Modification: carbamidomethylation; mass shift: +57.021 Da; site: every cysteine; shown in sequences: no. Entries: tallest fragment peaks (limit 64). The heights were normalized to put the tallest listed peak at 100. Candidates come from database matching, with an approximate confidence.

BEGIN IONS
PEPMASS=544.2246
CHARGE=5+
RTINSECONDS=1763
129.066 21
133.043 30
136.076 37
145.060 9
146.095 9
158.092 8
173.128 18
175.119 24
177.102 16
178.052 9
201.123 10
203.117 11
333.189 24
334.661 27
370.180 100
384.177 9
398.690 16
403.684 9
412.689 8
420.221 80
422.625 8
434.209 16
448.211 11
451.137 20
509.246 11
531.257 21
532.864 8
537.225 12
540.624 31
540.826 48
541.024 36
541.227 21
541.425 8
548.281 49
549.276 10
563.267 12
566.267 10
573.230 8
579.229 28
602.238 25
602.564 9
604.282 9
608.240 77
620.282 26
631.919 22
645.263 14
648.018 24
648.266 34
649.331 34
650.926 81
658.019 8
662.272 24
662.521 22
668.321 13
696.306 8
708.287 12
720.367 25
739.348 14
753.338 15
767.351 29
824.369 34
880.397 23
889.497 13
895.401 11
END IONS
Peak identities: 175.119 y1 +R | 333.189 y3 +GT | 420.221 y4 +S | 548.281 y5 +Q | 649.331 y6 +T | 720.367 y7 +A | 880.397 y8 +C | 602.238 y11 2+ +D[+37.9469]AV | 129.066 b2 +AG | 563.267 b5 +YRD | 620.282 b6 +G | 767.351 b7 +F | 384.177 b7 2+ | 824.369 b8 +G | 412.689 b8 2+ | 895.401 b9 +A | 448.211 b9 2+ | 708.287 b14 2+ | 158.092 y1-NH3 | 531.257 y5-NH3 | 403.684 b8-H2O 2+ | 540.624 parent-H2O 5+ | 540.826 parent-NH3 5+ | 145.060 SG internal | 133.043 immonium C(cam) | 136.076 immonium Y | 541.024 parent-NH3 5+ iso1 | 541.227 parent-NH3 5+ iso2 | 541.425 parent-NH3 5+ iso3
Putative peptide: AGYRDGFGASGSCEVDAVCATQSGTR plus a calcium ion in place of two protons (+37.947 Da), site not determined
Certainty: 90%
Close rivals: none
Observed mass: 2716.087 Da

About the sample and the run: Proteolysis was carried out with trypsin. Instrument = Q Exactive Plus; fragmentation = HCD.